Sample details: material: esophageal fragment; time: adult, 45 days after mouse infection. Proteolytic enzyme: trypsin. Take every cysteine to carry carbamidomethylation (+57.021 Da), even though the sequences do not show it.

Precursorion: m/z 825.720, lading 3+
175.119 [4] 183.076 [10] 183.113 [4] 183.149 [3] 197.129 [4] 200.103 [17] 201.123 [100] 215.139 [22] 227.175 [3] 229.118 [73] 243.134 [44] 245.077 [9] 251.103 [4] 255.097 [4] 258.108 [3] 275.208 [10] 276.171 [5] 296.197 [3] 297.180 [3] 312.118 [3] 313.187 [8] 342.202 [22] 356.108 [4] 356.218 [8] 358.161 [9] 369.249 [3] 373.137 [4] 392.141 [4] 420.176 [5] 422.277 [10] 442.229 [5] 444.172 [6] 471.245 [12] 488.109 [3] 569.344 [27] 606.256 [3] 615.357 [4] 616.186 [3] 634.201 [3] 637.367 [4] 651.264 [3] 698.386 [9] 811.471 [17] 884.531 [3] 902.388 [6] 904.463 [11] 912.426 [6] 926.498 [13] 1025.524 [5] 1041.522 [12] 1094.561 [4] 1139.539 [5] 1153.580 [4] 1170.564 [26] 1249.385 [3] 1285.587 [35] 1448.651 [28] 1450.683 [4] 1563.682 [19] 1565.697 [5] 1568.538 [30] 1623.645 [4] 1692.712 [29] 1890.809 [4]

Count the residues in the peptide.
It contains 20 residues.

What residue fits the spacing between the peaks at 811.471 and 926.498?
The residue mass of aspartate (D) is 115.027, which matches the gap of 115.027.

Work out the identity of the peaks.
- y2, 275.208
- y3, 422.277
- y4, 569.344
- y5, 698.386
- y6, 811.471
- y7, 926.498
- y8, 1041.522
- y9, 1170.564
- y10, 1285.587
- y11, 1448.651
- y12, 1563.682
- y13, 1692.712
- b2, 229.118
- b3, 342.202
- b4, 471.245
- y14-NH3²⁺, 902.388
- a2, 201.123
- int AQ, 200.103
- int LE-CO, 215.139
- int LL, 227.175
- int LE, 243.134
- int ED, 245.077
- int QE, 258.108
- int FK, 276.171
- int LAQ, 313.187
- int LLE, 356.218
- int DLE, 358.161
- int QED, 373.137
- int ELAQ, 442.229
- int AQED, 444.172

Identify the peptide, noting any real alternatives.
DLLELAQEDYDEDDLEFFKK
ID confidence: 0.99

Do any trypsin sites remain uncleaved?
Missed sites: 1, after K19.

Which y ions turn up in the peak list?
y2, y3, y4, y5, y6, y7, y8, y9, y10, y11, y12 and y13.